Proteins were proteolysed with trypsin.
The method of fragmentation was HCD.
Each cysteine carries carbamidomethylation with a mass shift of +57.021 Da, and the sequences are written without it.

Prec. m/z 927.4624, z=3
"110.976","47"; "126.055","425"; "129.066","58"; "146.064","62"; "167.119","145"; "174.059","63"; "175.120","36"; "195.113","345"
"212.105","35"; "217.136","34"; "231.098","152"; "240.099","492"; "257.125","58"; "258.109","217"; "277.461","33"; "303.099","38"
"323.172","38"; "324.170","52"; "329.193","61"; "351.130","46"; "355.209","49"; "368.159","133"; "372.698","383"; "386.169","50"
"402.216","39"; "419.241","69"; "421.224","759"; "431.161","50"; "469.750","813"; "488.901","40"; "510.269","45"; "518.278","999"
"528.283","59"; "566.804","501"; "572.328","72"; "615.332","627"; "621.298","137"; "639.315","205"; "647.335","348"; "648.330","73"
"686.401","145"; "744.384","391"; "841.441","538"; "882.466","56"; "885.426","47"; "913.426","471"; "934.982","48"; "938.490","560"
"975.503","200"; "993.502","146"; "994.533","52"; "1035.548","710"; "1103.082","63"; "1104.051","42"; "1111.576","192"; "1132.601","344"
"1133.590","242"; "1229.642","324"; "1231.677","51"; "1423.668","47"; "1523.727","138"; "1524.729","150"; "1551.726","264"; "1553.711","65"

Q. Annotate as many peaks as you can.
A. [(146.06, "a1"), (167.12, "int(PP-CO)"), (174.06, "b1"), (175.12, "y1"), (195.11, "int(PP)"), (240.10, "int(EQ-H2O)"), (257.13, "int(QQ)"), (258.11, "int(EQ)"), (303.10, "b2"), (323.17, "int(PPQ)"), (324.17, "y5 2+"), (355.21, "int(PTR)"), (368.16, "int(EQQ-H2O)"), (372.70, "y6 2+"), (386.17, "int(EQQ)"), (402.22, "y3-NH3"), (419.24, "y3"), (421.22, "y7 2+"), (431.16, "b3"), (469.75, "y8 2+"), (518.28, "y9 2+"), (566.80, "y10 2+"), (615.33, "y11 2+"), (639.32, "int(PPQTSQ)"), (647.34, "y5"), (744.38, "y6"), (841.44, "y7"), (885.43, "a7"), (913.43, "b7"), (938.49, "y8"), (1035.55, "y9"), (1111.58, "y20 2+"), (1132.60, "y10"), (1229.64, "y11"), (1423.67, "b12"), (1523.73, "a13"), (1524.73, "a13 isotope"), (1551.73, "b13")]

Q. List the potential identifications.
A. (+42.01)-MEQQPTRPPQTSQPPPPPPPMPFR
Reliability: near certain, 99%

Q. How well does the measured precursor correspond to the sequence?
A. The theoretical value, m/z 927.4598, yields a relative error of +2.9 ppm.